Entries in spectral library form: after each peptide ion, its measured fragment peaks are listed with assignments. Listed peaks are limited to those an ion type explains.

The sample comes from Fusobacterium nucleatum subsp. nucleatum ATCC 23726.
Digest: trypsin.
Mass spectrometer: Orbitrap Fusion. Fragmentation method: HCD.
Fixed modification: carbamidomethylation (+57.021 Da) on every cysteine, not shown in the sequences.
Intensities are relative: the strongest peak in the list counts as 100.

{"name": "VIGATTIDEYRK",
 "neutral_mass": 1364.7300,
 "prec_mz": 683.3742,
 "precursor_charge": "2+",
 "masses": [129.066, 129.102, 136.076, 147.113, 171.113, 185.165, 197.129, 213.160, 215.139, 270.182, 466.278, 577.300, 595.321, 710.349, 823.433, 924.480, 1096.565, 1135.576, 1153.586],
 "heights": [12, 13, 7, 12, 6, 100, 29, 28, 98, 30, 18, 8, 32, 28, 21, 32, 9, 10, 95],
 "ion": ["internal GA", "y1-H2O", "Imm-Y", "y1", "internal IG", "a2", "internal TI-H2O", "b2", "internal TI", "b3", "y3", "y10²⁺", "y4", "y5", "y6", "y7", "y9", "y10-H2O", "y10"]}
Confidence: secure

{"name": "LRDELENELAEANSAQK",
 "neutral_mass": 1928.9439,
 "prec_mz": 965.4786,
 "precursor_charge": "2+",
 "masses": [200.103, 201.087, 202.082, 244.093, 253.166, 255.109, 257.161, 258.145, 270.192, 273.120, 275.172, 346.209, 385.220, 433.241, 500.243, 514.263, 547.285, 556.784, 592.302, 618.322, 627.348, 656.822, 747.365, 756.390, 818.406, 870.432, 956.473, 956.971, 971.479, 999.476, 1084.564, 1112.560, 1155.603, 1183.597, 1284.646, 1312.641, 1355.680, 1383.680, 1469.729, 1497.725, 1556.758, 1584.752, 1627.796, 1655.792, 1755.852, 1783.855],
 "heights": [11, 20, 14, 10, 22, 13, 45, 66, 15, 17, 36, 38, 17, 35, 24, 24, 33, 15, 17, 39, 26, 11, 23, 40, 21, 29, 15, 41, 23, 100, 23, 64, 32, 62, 29, 85, 14, 44, 14, 35, 21, 16, 40, 30, 11, 12],
 "ion": ["internal AQ", "internal AE", "internal NS", "internal EN", "b2-NH3", "internal ANS-H2O", "y2-H2O", "y2-NH3", "b2", "internal ANS", "y2", "y3", "b3", "y4", "b8²⁺", "b4", "y5", "b9²⁺", "b10²⁺", "y6", "b5", "b11²⁺", "y7", "b6", "y8", "b7", "precursor-H2O²⁺", "precursor-NH3²⁺", "a8", "b8", "a9", "b9", "a10", "b10", "a11", "b11", "a12", "b12", "a13", "b13", "a14", "b14", "a15", "b15", "a16", "b16"]}
Confidence: secure

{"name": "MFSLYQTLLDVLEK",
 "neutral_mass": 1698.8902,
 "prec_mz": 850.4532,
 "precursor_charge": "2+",
 "masses": [147.113, 173.129, 201.124, 215.139, 227.176, 229.119, 235.108, 243.134, 251.122, 258.145, 276.156, 279.117, 292.130, 328.187, 348.138, 364.187, 366.149, 389.240, 443.251, 461.222, 488.309, 603.336, 716.421, 829.504, 930.552, 1041.585, 1058.610, 1221.672, 1421.794],
 "heights": [19, 19, 27, 14, 7, 19, 11, 12, 100, 15, 15, 45, 22, 16, 77, 10, 50, 26, 13, 9, 31, 22, 24, 16, 35, 18, 13, 20, 8],
 "ion": ["y1", "internal SL-CO", "internal SL", "internal TL", "internal LL", "internal LD", "internal FS", "internal LE", "a2", "y2-H2O", "y2", "b2", "internal YQ", "internal LDV", "b3-H2O", "internal SLY", "b3", "y3", "internal TLLD", "b4-H2O", "y4", "y5", "y6", "y7", "y8", "y9-NH3", "y9", "y10", "y12"]}
Confidence: secure

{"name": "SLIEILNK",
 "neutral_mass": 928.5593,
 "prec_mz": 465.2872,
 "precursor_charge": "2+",
 "masses": [102.055, 129.102, 130.086, 147.113, 173.129, 199.181, 201.124, 215.139, 225.124, 227.176, 228.135, 243.134, 244.130, 261.156, 314.208, 338.208, 341.219, 356.219, 357.216, 374.240, 469.304, 487.324, 598.357, 616.367, 729.452],
 "heights": [2, 17, 6, 12, 100, 10, 21, 18, 2, 5, 5, 38, 8, 32, 2, 2, 2, 16, 4, 17, 2, 12, 4, 13, 10],
 "ion": ["Imm-E", "y1-H2O", "y1-NH3", "y1", "a2", "internal LI-CO", "b2", "internal IE-CO", "internal IE-H2O", "internal LI", "internal LN", "internal IE", "y2-NH3", "y2", "b3", "internal LIE-H2O", "internal ILN", "internal LIE", "y3-NH3", "y3", "internal LIEI", "y4", "y5-H2O", "y5", "y6"]}
Confidence: secure